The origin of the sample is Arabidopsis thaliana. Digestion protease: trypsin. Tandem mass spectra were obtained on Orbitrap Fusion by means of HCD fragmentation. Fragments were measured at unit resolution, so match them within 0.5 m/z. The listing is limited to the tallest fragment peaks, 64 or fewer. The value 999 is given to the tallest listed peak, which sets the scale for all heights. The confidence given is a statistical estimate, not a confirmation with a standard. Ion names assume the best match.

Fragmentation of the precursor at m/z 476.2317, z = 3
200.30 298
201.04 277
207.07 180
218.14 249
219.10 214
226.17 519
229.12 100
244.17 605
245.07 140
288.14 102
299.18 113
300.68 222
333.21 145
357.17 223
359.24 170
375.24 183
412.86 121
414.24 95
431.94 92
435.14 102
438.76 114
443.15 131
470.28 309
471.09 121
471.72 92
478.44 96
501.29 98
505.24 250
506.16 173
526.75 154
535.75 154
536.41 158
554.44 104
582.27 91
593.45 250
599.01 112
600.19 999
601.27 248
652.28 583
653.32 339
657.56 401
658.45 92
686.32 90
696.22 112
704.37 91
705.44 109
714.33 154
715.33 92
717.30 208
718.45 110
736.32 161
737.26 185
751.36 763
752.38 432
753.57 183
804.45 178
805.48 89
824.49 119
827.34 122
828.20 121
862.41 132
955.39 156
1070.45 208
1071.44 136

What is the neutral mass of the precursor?
1425.673 Da, calculated as (m/z − 1.00728) × 3.

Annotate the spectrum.
  244.17 y2 +PK
  375.24 y3 +M
  300.68 y5++ +PQ
  737.26 y6 +H
  824.49 y7 +S
  412.86 y7++
  955.39 y8 +M
  478.44 y8++
  1070.45 y9 +D
  535.75 y9++
  657.56 y11++ +DK
  229.12 b2 +ID
  827.34 b7
  414.24 b7++
  226.17 y2-H2O
  582.27 y5-H2O
  357.17 b3 or y3-H2O
  526.75 b9++ or y9-H2O++
  600.19 y5 or y10++
  470.28 precursor-H2O+++
  1071.44 y9 isotope

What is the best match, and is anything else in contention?
IDKDMSHPQMPK
Confidence in the match: 99%

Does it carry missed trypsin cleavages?
The count is 1, after K3.

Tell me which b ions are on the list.
b2 and b7.

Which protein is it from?
T-complex protein 1 subunit epsilon (CCT5, O04450), residues 226 to 237 (shared; other genes: 1).

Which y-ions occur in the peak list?
y2, y3, y5, y6, y7, y8, y9 and y11.